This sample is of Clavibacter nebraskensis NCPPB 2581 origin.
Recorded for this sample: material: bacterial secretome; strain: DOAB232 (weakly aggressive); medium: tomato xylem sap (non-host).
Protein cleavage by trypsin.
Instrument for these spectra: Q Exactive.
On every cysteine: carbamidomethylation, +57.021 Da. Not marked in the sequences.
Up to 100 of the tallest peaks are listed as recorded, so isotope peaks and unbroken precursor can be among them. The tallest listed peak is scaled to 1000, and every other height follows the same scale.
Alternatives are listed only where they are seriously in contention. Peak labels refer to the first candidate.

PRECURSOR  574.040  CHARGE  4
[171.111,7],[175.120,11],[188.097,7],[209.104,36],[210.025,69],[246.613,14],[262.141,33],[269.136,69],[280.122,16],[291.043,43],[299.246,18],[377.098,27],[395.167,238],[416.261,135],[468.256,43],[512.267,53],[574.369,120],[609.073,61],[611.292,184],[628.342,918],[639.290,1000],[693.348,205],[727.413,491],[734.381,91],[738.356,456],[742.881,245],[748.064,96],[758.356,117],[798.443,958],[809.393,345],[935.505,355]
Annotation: 175.12 y_1, 416.26 y_3, 628.34 y_5, 727.41 y_6, 798.44 y_7, 935.51 y_8, 468.26 y_8^2, 693.35 y_12^2, 742.88 y_13^2, 209.10 b_2, 395.17 b_4, 246.61 b_5^2, 639.29 b_6, 738.36 b_7, 809.39 b_8, 611.29 a_6, 171.11 int(VA)
Leading candidate: HAEGPFVAVTDFSHAVPDQIR (prob. 99%)
PTMs: none; Elemental formula: C103H153N29O31; Theoretical neutral mass: 2292.1287 Da; Intensity explained: 87%; Backbone bonds with an ion: 13 of 20; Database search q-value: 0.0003; Source protein: Pyruvate dehydrogenase E1 component (aceE, A0AAI9EKC6); Protein positions: 820-840; Organism: Clavibacter nebraskensis; Observed mass: 2292.131 Da; Residues the ladder does not order: H1-A2, E3-G4, T10-S13, P17-D18, Q19-I20